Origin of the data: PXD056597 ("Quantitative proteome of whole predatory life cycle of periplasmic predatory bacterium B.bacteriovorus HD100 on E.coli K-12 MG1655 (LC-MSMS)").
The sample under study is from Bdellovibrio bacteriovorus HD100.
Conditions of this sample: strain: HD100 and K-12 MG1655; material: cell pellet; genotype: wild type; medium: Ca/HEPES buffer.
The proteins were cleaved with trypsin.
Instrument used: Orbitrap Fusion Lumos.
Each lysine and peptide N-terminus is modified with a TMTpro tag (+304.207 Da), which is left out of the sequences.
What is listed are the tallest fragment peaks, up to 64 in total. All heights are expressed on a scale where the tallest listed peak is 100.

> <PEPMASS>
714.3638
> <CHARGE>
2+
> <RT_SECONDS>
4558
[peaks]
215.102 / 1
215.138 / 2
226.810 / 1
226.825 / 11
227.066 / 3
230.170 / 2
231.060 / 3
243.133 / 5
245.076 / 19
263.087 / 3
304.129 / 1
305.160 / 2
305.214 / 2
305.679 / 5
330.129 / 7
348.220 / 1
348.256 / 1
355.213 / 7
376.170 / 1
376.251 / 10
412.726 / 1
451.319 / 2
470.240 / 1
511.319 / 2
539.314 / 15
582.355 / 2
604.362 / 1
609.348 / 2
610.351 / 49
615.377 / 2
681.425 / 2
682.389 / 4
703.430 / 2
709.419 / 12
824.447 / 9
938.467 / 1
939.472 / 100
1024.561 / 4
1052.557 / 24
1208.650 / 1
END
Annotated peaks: 263.087 y2 +ED, 376.170 y3 +I, 376.251 b1 +A, 539.314 b2 +Y, 610.351 b3 +A, 709.419 b4 +V, 824.447 b5 +D, 939.472 b6 +D, 1052.557 b7 +L, 245.076 y2-H2O, 348.256 a1, 511.319 a2, 582.355 a3, 681.425 a4, 1024.561 a7, 215.102 internal VD, 215.138 internal IE-CO, 231.060 internal DD, 243.133 internal IE, 330.129 internal VDD, 305.214 whole tag
Putative peptide: AYAVDDLIED [high]
Modifications: only the fixed ones
Formula: C57[13C]7H99N11[15N]2O23
Theoretical neutral mass: 1426.7152 Da
Cleavages seen: 8 of 9
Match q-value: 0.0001
Species: Bdellovibrio bacteriovorus
Observed mass: 1426.713 Da
Order not fixed by the main ion series: E9-D10